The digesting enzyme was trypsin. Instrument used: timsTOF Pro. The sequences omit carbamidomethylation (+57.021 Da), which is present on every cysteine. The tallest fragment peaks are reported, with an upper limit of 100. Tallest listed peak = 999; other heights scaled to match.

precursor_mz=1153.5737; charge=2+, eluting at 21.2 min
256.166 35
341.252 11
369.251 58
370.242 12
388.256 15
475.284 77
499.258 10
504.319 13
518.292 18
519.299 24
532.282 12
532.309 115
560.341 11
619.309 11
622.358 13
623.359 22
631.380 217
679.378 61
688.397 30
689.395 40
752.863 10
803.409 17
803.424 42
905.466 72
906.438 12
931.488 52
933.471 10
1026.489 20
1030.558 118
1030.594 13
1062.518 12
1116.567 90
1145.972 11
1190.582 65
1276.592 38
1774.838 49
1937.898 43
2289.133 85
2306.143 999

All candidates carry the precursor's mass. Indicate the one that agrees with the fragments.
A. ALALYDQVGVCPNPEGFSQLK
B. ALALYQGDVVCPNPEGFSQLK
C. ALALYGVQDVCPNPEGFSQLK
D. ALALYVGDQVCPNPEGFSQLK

Answer: D
Counting the matched b and y ions gives 15 for A, 15 for B, 16 for C and 18 for D.

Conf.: confident, 99%
Fragment annotation: y3 at 388.256; y4 at 475.284; y5 at 622.358; y6 at 679.378; y8 at 905.466; y10 at 1116.567; y11 at 1276.592; y16 at 1774.838; y17 at 1937.898; b3 at 256.166; b4 at 369.251; b5 at 532.309; b6 at 631.380; b7 at 688.397; b8 at 803.424; b9 at 931.488; b10 at 1030.558; b11 at 1190.582; y3-H2O at 370.242; a4 at 341.252; a5 at 504.319; parent at 2306.143